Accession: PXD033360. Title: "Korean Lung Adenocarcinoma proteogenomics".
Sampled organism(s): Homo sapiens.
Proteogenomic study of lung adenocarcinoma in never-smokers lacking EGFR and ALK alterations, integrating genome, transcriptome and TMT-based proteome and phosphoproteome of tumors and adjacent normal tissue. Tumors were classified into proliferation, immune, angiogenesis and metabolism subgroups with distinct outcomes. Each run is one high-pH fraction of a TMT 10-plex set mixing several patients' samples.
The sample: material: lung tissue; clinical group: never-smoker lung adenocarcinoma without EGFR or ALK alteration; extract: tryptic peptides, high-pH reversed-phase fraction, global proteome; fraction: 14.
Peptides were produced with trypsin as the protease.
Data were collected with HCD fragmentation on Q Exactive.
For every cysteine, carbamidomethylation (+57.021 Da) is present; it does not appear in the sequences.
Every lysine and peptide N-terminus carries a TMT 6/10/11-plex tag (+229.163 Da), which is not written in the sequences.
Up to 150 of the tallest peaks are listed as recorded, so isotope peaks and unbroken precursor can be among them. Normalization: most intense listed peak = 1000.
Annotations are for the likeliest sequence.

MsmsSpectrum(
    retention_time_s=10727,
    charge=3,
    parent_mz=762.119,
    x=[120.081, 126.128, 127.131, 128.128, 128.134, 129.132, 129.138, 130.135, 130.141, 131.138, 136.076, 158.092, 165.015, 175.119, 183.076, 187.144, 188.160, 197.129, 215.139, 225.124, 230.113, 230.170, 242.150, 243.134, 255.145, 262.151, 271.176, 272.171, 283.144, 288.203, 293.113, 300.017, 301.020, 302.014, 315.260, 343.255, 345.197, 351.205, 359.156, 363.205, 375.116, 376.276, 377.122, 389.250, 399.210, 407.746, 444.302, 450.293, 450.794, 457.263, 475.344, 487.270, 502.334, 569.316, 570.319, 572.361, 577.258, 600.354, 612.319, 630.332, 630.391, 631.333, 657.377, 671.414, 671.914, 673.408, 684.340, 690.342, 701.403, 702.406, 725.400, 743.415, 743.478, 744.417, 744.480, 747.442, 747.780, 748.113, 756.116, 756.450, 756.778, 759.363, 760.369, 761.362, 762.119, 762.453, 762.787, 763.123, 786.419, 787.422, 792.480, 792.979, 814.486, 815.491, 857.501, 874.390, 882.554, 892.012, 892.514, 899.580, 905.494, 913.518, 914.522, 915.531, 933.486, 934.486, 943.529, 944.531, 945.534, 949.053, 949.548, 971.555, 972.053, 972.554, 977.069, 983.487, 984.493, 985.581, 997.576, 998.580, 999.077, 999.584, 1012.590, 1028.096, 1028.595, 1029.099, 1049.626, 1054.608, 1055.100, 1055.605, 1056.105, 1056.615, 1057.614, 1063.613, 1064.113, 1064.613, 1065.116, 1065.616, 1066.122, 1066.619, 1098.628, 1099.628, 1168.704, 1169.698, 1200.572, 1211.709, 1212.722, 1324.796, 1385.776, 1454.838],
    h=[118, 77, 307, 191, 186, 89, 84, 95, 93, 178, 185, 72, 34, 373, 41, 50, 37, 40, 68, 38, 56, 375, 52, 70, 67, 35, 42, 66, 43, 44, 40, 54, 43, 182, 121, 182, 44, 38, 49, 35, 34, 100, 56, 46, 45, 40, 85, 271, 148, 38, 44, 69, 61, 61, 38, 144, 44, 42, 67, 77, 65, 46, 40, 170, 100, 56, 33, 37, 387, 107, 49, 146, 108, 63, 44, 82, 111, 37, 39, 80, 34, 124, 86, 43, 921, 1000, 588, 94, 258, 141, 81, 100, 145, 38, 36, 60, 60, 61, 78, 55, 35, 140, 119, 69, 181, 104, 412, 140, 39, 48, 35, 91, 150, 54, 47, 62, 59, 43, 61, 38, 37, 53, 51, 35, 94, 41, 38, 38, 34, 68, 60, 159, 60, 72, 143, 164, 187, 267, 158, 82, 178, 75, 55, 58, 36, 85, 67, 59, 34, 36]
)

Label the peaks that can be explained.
{"175.119": "y1 +R", "288.203": "y2 +L", "389.250": "y3 +T", "502.334": "y4 +L", "630.391": "y5 +Q", "743.478": "y6 +L", "899.580": "y7 +R", "450.293": "y7++", "671.414": "y11++", "792.480": "y13++ +LE", "971.555": "y16++ +TQE", "343.255": "b1 +L", "444.302": "b2 +T", "572.361": "b3 +Q", "701.403": "b4 +E", "814.486": "b5 +L", "943.529": "b6 +E", "1056.615": "b7 +I", "1169.698": "b8 +L", "1385.776": "b10 +TD", "892.012": "b13++ +RLQ", "158.092": "y1-NH3", "271.176": "y2-NH3", "882.554": "y7-NH3", "997.576": "y8-NH3", "1098.628": "y9-NH3", "1211.709": "y10-NH3", "1324.796": "y11-NH3", "315.260": "a1", "673.408": "a4", "915.531": "a6", "756.116": "p-H2O+++", "756.450": "p-NH3+++", "762.119": "p+++", "187.144": "int(LT-CO)", "197.129": "int(LT-H2O)", "215.139": "int(LT)", "225.124": "int(EL-H2O)", "230.113": "int(TQ)", "242.150": "int(LQ)", "243.134": "int(EL)", "359.156": "int(TQE)", "457.263": "int(EILT)", "230.170": "intact tag", "126.128": "reporter ion", "127.131": "reporter ion", "128.128": "reporter ion", "128.134": "reporter ion", "129.132": "reporter ion", "129.138": "reporter ion", "130.135": "reporter ion", "130.141": "reporter ion", "131.138": "reporter ion", "450.794": "y7++ isotope", "671.914": "y11++ isotope", "702.406": "b4 isotope", "744.480": "y6 isotope", "756.778": "p-NH3+++ isotope", "762.453": "p+++ isotope", "762.787": "p+++ 2nd isotope", "763.123": "p+++ 3rd isotope", "792.979": "y13++ isotope", "815.491": "b5 isotope", "892.514": "b13++ isotope", "944.531": "b6 isotope", "945.534": "b6 2nd isotope", "972.053": "y16++ isotope", "972.554": "y16++ 2nd isotope", "998.580": "y8-NH3 isotope", "1057.614": "b7 isotope", "1099.628": "y9-NH3 isotope", "1212.722": "y10-NH3 isotope"}

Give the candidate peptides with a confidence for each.
LTQELEILTDRLQLTLR - 0.99